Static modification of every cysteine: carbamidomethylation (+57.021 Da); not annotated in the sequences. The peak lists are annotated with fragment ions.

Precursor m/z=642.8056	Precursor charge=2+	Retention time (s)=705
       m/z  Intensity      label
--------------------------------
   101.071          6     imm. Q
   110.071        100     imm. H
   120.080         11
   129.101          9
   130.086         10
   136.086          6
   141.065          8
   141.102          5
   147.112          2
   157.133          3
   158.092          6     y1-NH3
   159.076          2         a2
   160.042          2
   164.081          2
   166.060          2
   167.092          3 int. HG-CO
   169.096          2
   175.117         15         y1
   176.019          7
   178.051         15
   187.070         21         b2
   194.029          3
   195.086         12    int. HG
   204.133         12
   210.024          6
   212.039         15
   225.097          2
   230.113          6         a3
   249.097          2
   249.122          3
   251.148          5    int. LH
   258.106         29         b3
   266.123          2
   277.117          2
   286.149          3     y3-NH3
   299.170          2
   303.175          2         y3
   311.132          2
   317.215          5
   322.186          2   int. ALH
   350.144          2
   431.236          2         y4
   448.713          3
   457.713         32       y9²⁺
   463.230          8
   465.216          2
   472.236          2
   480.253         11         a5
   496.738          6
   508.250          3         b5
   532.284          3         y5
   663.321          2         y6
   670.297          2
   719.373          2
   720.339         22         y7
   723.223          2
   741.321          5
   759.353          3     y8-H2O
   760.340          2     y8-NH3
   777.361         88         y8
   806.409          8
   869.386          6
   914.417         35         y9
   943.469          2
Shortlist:
1. ADALHGGMTQGAR, very high, 99%
Modifications: none; Molecular formula: C51H85N19O18S; Calculated mass: 1283.6041 Da; Explained intensity: 68%; Cleavages seen: 10 of 12; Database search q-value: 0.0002; Protein match: ATP-dependent RNA helicase (SCO4096, Q9RKJ0); Position in protein: 327-339; Residues whose order the peaks leave open: A1-D2, G11-A12

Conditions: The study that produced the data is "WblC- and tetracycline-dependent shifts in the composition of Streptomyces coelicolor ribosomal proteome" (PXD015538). Sample source (organism): Streptomyces coelicolor A3(2). Recorded for this sample: strain: A3(2); material: 70S ribosome fraction; genotype: wild type; treatment: untreated. The digesting enzyme was trypsin. The mass spectrometer used was Q Exactive, with HCD as the fragmentation method.